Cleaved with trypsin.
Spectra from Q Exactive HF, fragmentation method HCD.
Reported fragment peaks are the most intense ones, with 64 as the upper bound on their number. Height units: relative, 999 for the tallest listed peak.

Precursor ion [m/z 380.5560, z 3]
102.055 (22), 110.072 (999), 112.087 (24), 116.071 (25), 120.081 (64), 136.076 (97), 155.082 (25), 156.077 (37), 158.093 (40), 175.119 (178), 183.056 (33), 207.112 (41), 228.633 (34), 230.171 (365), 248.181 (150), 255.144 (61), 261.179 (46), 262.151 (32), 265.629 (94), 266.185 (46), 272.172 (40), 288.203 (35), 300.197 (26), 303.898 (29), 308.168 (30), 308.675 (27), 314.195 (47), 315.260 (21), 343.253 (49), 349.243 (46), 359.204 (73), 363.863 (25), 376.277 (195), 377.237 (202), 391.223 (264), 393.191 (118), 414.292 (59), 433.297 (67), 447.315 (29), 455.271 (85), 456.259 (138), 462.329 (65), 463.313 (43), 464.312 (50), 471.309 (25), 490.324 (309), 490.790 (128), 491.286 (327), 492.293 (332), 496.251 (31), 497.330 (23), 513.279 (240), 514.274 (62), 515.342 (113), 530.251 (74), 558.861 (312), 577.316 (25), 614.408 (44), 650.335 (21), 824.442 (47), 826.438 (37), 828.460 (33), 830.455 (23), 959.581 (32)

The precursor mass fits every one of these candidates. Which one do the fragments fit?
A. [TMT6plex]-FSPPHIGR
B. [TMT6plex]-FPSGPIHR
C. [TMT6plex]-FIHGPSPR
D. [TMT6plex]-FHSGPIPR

Choose C, [TMT6plex]-FIHGPSPR. Matched b and y ions per candidate: 2 for A, 2 for B, 10 for C and 3 for D.

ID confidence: 99%
Fragment ions:
- Imm-H, 110.07
- Imm-R-NH3, 112.09
- Imm-F, 120.08
- internal-GP, 155.08
- y1-NH3, 158.09
- y1, 175.12
- y4 2+, 228.63
- tag ion, 230.17
- y2-NH3, 255.14
- y2, 272.17
- b3 2+, 314.20
- a1, 349.24
- y3, 359.20
- b1, 377.24
- y4, 456.26
- a2, 462.33
- b2, 490.32
- y5-NH3, 496.25
- y5, 513.28
- y6, 650.34